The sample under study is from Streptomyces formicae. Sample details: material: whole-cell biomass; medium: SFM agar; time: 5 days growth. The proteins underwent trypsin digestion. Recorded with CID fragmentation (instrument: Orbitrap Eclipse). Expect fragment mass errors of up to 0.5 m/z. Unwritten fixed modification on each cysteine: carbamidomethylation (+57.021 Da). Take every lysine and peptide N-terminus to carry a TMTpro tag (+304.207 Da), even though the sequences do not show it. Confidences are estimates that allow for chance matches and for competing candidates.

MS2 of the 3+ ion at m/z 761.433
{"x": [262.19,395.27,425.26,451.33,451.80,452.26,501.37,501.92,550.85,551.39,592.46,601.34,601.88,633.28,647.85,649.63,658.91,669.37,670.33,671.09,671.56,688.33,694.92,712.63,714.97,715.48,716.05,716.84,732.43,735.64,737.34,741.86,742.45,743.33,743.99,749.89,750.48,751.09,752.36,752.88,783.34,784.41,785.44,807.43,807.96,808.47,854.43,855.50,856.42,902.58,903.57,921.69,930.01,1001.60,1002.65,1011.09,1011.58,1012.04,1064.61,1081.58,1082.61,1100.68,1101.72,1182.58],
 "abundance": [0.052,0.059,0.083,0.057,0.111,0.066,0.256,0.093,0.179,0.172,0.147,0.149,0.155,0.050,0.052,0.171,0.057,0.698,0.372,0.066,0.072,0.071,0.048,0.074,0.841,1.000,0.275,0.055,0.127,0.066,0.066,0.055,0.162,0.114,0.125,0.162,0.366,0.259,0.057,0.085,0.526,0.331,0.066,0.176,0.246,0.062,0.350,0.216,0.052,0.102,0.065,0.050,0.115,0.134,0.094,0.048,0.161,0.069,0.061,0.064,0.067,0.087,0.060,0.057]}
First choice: GTGLVGLVVTNLANPFYSR, probability 99%
Intensity explained: 58%
Backbone bonds with an ion: 11 of 18
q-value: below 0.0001
Species: Streptomyces formicae
Stretches of unproven order: G1-L4, G6-L7, N11-L12, P15-F16, S18-R19
Peak annotations:
  262.19 y2
  425.26 y3
  451.80 b7^2+
  501.37 b8^2+
  550.85 b9^2+
  601.88 b10^2+
  633.28 b4
  649.63 b11-H2O^2+
  669.37 y5
  670.33 y5 isotope
  714.97 b12^2+
  732.43 b5
  750.48 b13^2+
  783.34 y6
  784.41 y6 isotope
  807.96 b14^2+
  854.43 y7
  855.50 y7 isotope
  902.58 b7
  903.57 b7 isotope
  930.01 b16^2+
  1001.60 b8
  1002.65 b8 isotope
  1011.09 b17^2+
  1081.58 y9
  1082.61 b9-H2O
  1100.68 b9
  1101.72 b9 isotope
  1182.58 y10